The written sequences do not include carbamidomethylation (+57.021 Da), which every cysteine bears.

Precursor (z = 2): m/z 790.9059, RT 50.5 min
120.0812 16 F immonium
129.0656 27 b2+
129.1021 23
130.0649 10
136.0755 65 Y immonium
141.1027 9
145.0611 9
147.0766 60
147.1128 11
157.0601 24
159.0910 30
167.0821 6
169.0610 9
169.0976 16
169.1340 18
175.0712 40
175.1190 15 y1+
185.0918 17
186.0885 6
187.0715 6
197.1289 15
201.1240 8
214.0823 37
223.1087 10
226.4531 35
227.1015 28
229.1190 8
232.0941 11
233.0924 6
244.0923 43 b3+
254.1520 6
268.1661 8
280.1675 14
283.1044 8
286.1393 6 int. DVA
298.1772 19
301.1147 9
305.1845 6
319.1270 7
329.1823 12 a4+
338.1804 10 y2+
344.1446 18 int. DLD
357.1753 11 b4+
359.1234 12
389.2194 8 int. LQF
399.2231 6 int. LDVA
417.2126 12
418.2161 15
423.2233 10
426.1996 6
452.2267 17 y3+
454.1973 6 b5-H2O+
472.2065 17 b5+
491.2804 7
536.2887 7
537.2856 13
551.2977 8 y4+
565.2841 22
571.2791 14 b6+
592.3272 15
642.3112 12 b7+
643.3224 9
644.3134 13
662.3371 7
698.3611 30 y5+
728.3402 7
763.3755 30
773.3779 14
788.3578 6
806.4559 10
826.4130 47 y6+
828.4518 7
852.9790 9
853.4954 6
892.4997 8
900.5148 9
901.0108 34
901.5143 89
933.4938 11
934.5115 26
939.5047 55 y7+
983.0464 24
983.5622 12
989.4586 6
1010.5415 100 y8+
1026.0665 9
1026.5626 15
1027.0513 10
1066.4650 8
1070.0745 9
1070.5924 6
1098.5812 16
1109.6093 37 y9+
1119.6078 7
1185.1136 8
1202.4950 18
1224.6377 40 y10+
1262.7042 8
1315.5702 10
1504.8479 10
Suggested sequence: GADLDVALQFVNYR (99%)
Modified residues: none
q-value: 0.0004
Precursor neutral mass: 1579.797 Da

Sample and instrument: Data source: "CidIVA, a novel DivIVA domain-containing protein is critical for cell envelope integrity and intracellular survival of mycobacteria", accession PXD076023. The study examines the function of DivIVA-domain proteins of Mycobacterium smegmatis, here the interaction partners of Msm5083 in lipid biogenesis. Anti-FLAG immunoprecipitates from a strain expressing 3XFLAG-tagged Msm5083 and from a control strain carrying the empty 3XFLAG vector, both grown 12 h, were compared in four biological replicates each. Recorded for this sample: organism: Mycobacterium smegmatis; material: cell lysate immunoprecipitate; treatment: anti-FLAG pull-down; time: 12 h growth. Proteolysis was carried out with trypsin. For these measurements the instrument was orbitrap and fragmentation was done by HCD.